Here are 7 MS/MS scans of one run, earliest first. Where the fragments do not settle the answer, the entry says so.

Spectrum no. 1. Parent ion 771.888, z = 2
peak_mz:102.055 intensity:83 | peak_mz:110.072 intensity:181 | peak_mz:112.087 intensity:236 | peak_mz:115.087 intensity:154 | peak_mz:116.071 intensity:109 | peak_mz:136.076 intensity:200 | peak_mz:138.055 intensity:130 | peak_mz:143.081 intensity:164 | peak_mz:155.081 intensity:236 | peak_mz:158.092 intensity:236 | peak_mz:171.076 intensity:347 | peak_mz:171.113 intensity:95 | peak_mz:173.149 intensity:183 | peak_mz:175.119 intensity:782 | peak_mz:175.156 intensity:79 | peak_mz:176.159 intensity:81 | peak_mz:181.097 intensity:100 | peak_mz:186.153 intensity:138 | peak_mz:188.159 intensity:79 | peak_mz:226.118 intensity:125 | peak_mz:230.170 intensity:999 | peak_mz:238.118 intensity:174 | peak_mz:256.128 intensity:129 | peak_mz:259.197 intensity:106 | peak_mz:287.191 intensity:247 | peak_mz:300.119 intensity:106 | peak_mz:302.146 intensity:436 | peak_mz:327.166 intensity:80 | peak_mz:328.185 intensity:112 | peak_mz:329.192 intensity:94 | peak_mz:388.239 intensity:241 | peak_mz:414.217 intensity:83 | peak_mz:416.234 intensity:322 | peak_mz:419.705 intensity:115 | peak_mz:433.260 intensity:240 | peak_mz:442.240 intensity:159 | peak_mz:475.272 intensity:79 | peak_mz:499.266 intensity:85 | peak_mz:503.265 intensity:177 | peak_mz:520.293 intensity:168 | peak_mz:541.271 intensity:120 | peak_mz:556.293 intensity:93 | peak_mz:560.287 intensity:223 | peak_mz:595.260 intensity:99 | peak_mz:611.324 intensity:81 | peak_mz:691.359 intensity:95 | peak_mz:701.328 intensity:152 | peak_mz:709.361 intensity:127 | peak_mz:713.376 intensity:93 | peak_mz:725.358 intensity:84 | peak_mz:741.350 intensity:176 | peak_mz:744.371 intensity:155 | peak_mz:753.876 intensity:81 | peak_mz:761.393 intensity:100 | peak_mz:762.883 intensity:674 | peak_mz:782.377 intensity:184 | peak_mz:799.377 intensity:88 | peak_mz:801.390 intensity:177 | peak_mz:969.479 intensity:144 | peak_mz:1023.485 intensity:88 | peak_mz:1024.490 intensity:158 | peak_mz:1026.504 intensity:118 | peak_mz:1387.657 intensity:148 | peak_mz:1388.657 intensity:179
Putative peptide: [TMT6plex]-GESGPSGPAGP[Oxidation]TGAR (confidence 65%)
Matched peaks:
- imm(E), 102.055
- imm(R-NH3), 112.087
- y1-NH3, 158.092
- y1, 175.119
- int GPA, 226.118
- tag ion, 230.170
- a1, 259.197
- b1, 287.191
- a2, 388.239
- b2, 416.234
- a3, 475.272
- y5-H2O, 499.266
- b3, 503.265
- b4, 560.287
- y8-NH3, 725.358
- b6, 744.371
- precursor-H2O++, 762.883
- y9-NH3, 782.377
- b7, 801.390
- b9, 969.479
- y12-NH3, 1023.485
- b10, 1026.504

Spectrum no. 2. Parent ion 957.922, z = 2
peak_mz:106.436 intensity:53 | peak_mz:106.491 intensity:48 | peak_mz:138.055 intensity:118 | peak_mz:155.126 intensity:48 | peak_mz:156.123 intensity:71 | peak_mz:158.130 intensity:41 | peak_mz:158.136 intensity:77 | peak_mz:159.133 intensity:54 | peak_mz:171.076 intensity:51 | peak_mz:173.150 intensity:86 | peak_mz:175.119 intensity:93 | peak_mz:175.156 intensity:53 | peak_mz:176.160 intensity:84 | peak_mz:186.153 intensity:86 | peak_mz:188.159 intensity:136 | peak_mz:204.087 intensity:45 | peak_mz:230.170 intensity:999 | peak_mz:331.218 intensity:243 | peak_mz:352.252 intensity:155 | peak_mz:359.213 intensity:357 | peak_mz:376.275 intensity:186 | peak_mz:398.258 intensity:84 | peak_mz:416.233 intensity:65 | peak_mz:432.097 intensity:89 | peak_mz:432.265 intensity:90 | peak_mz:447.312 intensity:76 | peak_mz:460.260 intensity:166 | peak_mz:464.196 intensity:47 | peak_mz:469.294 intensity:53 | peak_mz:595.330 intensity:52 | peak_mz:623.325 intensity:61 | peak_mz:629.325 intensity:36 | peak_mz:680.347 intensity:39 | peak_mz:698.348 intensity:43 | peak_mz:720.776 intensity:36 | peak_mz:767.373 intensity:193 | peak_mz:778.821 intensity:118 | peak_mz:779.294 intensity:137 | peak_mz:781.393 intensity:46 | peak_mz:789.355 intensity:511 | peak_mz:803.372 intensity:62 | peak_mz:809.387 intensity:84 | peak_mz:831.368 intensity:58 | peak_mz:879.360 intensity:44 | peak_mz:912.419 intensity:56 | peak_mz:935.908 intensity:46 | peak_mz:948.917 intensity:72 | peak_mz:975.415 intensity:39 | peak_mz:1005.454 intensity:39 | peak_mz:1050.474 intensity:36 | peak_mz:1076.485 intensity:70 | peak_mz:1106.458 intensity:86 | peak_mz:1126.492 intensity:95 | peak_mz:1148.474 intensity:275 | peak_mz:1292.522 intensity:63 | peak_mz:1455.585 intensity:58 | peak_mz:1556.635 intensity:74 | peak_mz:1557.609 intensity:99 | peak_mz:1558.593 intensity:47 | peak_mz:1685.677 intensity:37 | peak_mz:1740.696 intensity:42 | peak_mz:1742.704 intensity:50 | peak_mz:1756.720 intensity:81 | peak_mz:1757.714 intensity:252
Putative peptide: [TMT6plex]-ETYGEMADC[Carbamidomethyl]C[Carbamidomethyl]AK[TMT6plex] and a sodium ion in place of a proton (+21.982 Da), position not fixed by the fragments (confidence 90%)
Protein: Albumin (ALB, P02768)
Position in protein: 106-117
Matched peaks:
- tag ion, 230.170
- a1, 331.218
- b1, 359.213
- y1, 376.275
- a2, 432.265
- y2, 447.312
- b2, 460.260
- a3, 595.330
- b3, 623.325
- b4, 680.347
- y4, 767.373
- y11++, 778.821
- a5, 781.393
- b5, 809.387
- precursor-H2O++, 948.917
- y6, 975.415
- y7, 1106.458
- b8, 1148.474
- y9, 1292.522
- y10, 1455.585
- y11, 1556.635

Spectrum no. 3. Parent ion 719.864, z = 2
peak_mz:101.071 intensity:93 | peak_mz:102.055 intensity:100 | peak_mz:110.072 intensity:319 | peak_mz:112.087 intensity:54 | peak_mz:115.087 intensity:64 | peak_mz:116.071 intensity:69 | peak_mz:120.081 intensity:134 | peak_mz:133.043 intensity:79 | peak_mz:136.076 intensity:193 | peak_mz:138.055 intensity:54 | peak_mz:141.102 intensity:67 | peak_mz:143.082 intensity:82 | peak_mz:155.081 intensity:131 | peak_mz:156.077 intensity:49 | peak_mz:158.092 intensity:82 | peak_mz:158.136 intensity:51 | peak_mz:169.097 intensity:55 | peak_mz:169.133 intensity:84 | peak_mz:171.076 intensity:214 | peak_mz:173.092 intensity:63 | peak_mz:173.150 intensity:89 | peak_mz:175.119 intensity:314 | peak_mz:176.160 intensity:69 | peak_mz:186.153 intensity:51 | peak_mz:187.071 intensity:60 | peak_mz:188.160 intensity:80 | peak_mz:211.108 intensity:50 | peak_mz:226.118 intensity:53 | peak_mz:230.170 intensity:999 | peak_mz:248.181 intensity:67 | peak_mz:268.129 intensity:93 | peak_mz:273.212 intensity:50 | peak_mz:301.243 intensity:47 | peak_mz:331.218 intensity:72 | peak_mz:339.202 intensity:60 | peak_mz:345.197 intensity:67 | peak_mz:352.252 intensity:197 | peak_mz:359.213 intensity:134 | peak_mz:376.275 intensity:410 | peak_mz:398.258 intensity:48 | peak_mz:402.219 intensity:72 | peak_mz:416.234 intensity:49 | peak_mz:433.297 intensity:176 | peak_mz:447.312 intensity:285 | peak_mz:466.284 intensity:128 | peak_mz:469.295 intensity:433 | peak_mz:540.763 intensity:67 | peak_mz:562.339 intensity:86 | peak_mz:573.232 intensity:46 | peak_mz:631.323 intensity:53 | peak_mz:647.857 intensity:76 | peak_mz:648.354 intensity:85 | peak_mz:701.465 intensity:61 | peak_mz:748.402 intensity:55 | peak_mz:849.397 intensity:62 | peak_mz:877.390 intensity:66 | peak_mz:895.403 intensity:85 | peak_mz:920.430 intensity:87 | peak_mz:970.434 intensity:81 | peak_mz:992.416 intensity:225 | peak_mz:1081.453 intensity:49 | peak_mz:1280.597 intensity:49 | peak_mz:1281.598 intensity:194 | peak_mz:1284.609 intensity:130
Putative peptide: [TMT6plex]-EFYGEDAK[TMT6plex] with a sodium ion in place of a proton (+21.982 Da); the site is not settled (confidence 90%)
Protein: Aldehyde dehydrogenase, dimeric NADP-preferring (ALDH3A1, P30838)
Position in protein: 270-277
Matched peaks:
- imm(E), 102.055
- imm(F), 120.081
- imm(Y), 136.076
- tag ion, 230.170
- a1, 331.218
- b1, 359.213
- y1, 376.275
- y2, 447.312
- y7++, 540.763
- y3, 562.339
- a5, 849.397
- b5, 877.390
- b6, 992.416

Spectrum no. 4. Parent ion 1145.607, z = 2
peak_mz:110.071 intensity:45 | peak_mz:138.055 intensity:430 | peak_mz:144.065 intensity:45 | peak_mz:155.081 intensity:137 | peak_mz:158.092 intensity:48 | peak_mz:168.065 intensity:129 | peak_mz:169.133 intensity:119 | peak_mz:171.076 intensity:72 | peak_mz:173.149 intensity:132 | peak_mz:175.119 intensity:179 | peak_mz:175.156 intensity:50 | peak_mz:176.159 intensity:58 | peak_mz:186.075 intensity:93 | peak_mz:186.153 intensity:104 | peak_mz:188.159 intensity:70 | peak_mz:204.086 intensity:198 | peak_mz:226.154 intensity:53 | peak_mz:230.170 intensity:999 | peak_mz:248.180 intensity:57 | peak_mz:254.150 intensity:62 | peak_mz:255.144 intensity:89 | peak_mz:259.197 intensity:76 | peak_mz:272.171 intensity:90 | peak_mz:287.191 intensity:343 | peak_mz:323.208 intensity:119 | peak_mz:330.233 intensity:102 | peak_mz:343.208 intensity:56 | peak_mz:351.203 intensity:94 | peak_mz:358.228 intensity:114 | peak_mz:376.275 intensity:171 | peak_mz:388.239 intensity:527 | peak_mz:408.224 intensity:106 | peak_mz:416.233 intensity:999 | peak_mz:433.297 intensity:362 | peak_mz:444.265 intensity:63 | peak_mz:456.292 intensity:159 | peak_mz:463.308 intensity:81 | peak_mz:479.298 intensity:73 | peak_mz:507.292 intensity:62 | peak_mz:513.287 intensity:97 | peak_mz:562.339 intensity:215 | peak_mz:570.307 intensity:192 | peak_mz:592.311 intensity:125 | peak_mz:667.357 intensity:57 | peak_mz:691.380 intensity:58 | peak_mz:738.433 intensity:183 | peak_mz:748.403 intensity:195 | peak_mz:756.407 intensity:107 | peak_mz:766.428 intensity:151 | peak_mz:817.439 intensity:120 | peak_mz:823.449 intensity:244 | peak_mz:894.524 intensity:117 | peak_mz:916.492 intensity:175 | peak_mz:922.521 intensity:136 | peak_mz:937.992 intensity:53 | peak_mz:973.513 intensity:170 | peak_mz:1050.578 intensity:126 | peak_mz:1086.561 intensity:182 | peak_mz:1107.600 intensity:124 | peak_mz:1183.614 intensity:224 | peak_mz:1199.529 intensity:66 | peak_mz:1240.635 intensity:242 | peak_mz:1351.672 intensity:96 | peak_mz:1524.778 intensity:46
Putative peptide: [TMT6plex]-GEPGPVGVQGPP[Oxidation]GPAGEEGK[TMT6plex] (confidence 75%)
Matched peaks:
- int PG, 155.081
- int P[Oxidation]G, 171.076
- tag ion, 230.170
- int GPV, 254.150
- a1, 259.197
- b1, 287.191
- int PGPV, 351.203
- y1, 376.275
- a2, 388.239
- int PGPVG, 408.224
- b2, 416.233
- y2, 433.297
- int PGPVGV, 507.292
- b3, 513.287
- y3, 562.339
- b4, 570.307
- y10++, 592.311
- b5, 667.357
- y4, 691.380
- a6, 738.433
- y5, 748.403
- b6, 766.428
- b7, 823.449
- a8, 894.524
- y7, 916.492
- b8, 922.521
- y18++, 937.992
- y8, 973.513
- b9, 1050.578
- y9, 1086.561
- b10, 1107.600
- y10, 1183.614
- y11, 1240.635
- y12-NH3, 1351.672
- y14, 1524.778

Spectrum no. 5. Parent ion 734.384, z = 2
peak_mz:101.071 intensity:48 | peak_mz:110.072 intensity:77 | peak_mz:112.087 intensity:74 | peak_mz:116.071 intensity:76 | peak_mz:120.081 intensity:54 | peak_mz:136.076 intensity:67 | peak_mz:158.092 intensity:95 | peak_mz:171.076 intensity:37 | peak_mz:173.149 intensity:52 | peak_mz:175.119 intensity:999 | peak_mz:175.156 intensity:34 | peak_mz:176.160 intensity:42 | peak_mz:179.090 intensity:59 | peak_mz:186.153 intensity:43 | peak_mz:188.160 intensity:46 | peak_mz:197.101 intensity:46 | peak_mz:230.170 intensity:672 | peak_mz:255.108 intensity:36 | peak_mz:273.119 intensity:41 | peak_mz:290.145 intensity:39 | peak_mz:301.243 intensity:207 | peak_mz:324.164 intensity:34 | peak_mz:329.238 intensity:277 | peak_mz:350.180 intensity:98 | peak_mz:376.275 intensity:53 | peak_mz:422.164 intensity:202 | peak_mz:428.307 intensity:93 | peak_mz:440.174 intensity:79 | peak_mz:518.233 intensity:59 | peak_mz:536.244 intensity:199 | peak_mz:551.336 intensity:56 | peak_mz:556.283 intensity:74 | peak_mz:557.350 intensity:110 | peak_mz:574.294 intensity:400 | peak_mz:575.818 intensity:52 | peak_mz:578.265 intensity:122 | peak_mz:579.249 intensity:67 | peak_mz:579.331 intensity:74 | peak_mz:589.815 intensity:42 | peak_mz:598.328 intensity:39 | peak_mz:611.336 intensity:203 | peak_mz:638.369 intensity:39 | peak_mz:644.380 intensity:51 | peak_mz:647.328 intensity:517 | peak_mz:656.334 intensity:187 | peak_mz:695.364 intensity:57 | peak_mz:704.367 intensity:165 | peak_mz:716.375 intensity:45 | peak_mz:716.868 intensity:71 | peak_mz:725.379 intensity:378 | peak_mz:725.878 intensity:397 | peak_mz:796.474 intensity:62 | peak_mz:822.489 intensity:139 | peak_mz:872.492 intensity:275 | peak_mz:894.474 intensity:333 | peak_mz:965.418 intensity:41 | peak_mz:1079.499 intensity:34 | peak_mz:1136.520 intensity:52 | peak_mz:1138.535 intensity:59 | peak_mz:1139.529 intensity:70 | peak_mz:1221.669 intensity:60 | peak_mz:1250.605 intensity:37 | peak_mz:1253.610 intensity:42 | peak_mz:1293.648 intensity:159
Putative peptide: [TMT6plex]-VVESLDVGQDR and a sodium ion in place of a proton (+21.982 Da), position not fixed by the fragments (confidence 90%)
Protein: Collagen alpha-3(VI) chain (COL6A3, P12111)
Position in protein: 1054-1064
Matched peaks:
- imm(Q), 101.071
- imm(R-NH3), 112.087
- y1-NH3, 158.092
- y1, 175.119
- tag ion, 230.170
- y2-NH3, 273.119
- y2, 290.145
- a1, 301.243
- b1, 329.238
- int D[Cation:Na]VGQ, 422.164
- b2, 428.307
- y5-H2O, 556.283
- b3, 557.350
- y5, 574.294
- b4, 644.380
- precursor-H2O++, 725.379
- precursor-NH3++, 725.878
- b6, 894.474
- y10, 1139.529
- b10, 1293.648

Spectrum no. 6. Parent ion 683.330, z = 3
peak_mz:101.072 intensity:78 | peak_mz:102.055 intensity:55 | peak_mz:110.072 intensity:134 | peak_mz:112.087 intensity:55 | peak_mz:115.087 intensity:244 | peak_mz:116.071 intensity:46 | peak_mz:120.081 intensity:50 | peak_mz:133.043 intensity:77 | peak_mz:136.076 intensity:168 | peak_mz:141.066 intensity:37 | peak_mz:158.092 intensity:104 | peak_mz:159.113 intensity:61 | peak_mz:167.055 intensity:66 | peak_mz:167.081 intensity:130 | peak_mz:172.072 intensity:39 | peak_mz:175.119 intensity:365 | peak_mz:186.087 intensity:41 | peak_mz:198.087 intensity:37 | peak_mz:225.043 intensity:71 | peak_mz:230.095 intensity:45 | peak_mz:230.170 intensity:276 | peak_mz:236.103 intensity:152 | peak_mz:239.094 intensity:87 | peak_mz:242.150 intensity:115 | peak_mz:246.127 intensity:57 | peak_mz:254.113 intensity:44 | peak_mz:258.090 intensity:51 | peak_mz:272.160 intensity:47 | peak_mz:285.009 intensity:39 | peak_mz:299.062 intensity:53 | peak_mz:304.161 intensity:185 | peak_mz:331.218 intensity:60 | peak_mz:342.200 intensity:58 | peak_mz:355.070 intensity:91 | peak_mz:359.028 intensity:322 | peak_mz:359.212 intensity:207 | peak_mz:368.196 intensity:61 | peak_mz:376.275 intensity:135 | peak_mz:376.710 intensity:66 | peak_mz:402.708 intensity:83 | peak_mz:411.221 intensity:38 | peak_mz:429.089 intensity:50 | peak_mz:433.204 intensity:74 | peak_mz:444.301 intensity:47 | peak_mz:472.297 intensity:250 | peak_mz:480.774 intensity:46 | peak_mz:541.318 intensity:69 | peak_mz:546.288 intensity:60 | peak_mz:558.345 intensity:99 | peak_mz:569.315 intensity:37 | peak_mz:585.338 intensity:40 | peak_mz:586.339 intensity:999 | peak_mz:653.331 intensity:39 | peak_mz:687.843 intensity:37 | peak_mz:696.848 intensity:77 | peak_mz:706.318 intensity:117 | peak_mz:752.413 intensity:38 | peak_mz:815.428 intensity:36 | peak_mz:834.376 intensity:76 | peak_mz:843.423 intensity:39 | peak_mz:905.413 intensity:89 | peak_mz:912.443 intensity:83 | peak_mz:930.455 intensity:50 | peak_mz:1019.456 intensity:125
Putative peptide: [TMT6plex]-ELNPC[Carbamidomethyl]SVNAQC[Carbamidomethyl]IEER (confidence 99%)
Explained intensity: 56%
Protein: Thrombospondin-4 (THBS4, P35443)
Position in protein: 428-442
Cleavage: one end was not made by the enzyme
Matched peaks:
- imm(Q), 101.072
- imm(E), 102.055
- imm(R-NH3), 112.087
- imm(C(cam)), 133.043
- y1-NH3, 158.092
- y1, 175.119
- int NA, 186.087
- int PC[Carbamidomethyl]-CO, 230.095
- tag ion, 230.170
- int PC[Carbamidomethyl], 258.090
- y2, 304.161
- a1, 331.218
- b1, 359.212
- y3, 433.204
- a2, 444.301
- b2, 472.297
- y4, 546.288
- a3, 558.345
- b3-NH3, 569.315
- b3, 586.339
- y5, 706.318
- a5, 815.428
- y6, 834.376
- b5, 843.423
- y7, 905.413
- b6-H2O, 912.443
- b6, 930.455
- y8, 1019.456

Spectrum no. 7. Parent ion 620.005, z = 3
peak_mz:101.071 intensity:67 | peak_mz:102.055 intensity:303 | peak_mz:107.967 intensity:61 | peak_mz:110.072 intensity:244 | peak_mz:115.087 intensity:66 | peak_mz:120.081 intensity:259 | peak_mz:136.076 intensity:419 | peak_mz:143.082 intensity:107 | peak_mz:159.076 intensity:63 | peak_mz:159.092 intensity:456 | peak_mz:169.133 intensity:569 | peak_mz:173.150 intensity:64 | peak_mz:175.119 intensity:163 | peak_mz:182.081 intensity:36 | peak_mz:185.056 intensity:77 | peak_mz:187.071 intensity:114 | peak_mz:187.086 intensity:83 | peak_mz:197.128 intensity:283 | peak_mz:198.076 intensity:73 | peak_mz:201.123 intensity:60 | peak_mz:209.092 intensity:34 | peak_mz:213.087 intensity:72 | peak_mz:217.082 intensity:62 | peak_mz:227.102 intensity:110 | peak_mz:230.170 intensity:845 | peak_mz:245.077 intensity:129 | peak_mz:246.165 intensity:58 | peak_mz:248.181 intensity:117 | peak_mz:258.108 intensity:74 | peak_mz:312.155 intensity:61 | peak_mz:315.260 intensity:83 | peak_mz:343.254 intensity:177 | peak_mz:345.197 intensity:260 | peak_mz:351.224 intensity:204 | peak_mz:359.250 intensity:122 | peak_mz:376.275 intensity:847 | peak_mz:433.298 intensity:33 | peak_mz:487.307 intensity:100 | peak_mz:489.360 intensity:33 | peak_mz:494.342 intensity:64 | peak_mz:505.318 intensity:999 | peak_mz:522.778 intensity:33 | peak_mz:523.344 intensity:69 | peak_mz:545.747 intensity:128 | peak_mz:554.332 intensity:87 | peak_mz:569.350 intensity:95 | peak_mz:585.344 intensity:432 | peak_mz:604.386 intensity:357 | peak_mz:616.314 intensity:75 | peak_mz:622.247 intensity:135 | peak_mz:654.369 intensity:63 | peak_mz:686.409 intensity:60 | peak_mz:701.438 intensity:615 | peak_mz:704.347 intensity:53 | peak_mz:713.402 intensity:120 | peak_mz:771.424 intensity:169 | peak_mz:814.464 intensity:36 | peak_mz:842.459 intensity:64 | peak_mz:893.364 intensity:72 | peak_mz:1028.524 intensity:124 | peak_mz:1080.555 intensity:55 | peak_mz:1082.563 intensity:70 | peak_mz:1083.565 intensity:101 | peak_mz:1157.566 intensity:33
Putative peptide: [TMT6plex]-LP[Oxidation]EWAADEPVEK[TMT6plex] (confidence 70%)
Matched peaks:
- imm(E), 102.055
- int AA-CO, 115.087
- int AA, 143.082
- int AD-CO, 159.076
- imm(W), 159.092
- int PV-CO, 169.133
- int AD, 187.071
- int PV, 197.128
- int EP-H2O, 209.092
- int DE-CO, 217.082
- int EP, 227.102
- tag ion, 230.170
- int DE, 245.077
- int AAD, 258.108
- a1, 315.260
- b1, 343.254
- y4++, 351.224
- y1-NH3, 359.250
- y1, 376.275
- y2-H2O, 487.307
- y2, 505.318
- b3, 585.344
- y3, 604.386
- y4, 701.438
- b4, 771.424
- a5, 814.464
- b5, 842.459
- b7, 1028.524
- b8, 1157.566

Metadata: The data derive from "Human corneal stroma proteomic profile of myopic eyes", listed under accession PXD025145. The sample is from Homo sapiens. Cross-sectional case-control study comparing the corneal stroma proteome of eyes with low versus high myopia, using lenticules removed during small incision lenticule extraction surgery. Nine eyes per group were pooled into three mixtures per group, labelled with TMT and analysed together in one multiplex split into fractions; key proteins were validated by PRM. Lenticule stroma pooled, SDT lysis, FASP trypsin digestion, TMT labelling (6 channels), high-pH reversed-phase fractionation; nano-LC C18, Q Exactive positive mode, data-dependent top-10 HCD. Sample details: run type: fraction series; material: corneal stroma tissue (surgical lenticule); clinical group: myopia; tmt channels: low myopia (3 pools) and high myopia (3 pools); fraction: fraction 2. Proteolysis was carried out with trypsin. How were the spectra acquired? On Q Exactive, using HCD.